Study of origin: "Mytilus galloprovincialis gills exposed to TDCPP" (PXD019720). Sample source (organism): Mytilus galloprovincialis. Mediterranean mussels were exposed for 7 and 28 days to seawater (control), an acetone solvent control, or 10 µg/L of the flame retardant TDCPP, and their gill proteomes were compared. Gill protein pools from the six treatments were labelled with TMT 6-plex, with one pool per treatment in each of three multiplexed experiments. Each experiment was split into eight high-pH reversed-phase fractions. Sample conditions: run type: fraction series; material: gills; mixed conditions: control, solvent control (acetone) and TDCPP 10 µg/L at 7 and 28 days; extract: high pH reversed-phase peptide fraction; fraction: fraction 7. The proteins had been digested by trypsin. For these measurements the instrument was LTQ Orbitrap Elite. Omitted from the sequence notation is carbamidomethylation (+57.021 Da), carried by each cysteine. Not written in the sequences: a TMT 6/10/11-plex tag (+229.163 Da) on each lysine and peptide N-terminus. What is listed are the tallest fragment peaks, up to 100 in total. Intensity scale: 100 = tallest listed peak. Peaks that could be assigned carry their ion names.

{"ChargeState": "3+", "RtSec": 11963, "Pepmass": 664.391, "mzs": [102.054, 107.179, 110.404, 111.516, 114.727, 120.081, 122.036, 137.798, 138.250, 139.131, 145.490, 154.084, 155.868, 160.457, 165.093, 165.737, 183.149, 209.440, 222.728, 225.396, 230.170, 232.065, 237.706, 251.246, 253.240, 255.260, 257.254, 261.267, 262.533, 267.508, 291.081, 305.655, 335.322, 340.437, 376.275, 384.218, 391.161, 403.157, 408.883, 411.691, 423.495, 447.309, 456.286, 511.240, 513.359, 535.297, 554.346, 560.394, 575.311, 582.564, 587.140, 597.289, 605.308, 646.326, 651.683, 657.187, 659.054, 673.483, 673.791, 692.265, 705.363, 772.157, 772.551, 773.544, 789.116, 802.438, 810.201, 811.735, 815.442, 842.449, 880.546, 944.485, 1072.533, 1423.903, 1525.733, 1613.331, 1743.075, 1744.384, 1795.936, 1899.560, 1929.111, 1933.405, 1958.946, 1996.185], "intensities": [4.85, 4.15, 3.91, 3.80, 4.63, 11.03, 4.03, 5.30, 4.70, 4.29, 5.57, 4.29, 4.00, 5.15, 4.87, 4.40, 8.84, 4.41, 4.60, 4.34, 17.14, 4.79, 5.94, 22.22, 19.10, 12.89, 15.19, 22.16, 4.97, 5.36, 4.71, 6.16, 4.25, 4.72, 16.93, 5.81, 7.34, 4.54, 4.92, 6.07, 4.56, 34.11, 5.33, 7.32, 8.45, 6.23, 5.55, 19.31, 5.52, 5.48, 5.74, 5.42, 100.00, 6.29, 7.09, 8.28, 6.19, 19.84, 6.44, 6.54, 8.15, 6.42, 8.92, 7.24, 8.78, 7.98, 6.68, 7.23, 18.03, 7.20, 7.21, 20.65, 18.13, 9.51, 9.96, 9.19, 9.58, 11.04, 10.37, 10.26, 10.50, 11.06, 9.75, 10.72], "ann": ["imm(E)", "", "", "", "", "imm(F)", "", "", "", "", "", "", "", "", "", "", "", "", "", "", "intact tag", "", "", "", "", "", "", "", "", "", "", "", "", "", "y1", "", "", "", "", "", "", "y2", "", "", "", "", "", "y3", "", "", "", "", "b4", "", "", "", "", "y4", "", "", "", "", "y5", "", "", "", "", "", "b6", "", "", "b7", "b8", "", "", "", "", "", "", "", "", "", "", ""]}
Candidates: {"SSSNPLEQFVLLAK": "99%"}
Mods: only the fixed ones
Calculated mass: 1990.1505 Da
Share of listed intensity explained: 35%
Bonds covered: 9 of 13
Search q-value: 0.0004
Precursor neutral mass: 1990.151 Da
Order taken from the database: S1-N4, P5-L6